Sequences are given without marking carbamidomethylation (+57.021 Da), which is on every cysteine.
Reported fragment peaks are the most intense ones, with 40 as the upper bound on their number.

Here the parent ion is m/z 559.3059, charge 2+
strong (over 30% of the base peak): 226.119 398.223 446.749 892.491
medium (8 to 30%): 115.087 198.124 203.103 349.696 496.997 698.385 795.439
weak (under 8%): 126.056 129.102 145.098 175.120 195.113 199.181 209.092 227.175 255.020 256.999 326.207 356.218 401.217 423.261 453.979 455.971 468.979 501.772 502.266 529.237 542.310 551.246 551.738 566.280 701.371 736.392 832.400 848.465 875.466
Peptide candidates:
  PQPPPVTPER (prob. 0.99)
Elemental formula: C50H80N14O15; Calculated mass: 1116.5928 Da; Precursor error: +4.0 ppm; Matched intensity: 78%; Protein match: von Willebrand factor C and EGF domain-containing protein (VWCE, Q96DN2); Residues: 865-874; Organism: Homo sapiens; Residues whose order the peaks leave open: P1-Q2, P5-V6, P8-E9
Fragment assignments:
mz,ion
175.12,y1
195.11,internal PP
198.12,a2
209.09,b2-NH3
226.12,b2
349.70,y6(2+)
398.22,y7(2+)
401.22,y3
446.75,y8(2+)
501.77,y9-H2O(2+)
502.27,y4
698.39,y6
795.44,y7
875.47,y8-NH3
892.49,y8

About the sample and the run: Sample species: Homo sapiens. The peptide ions were fragmented by HCD.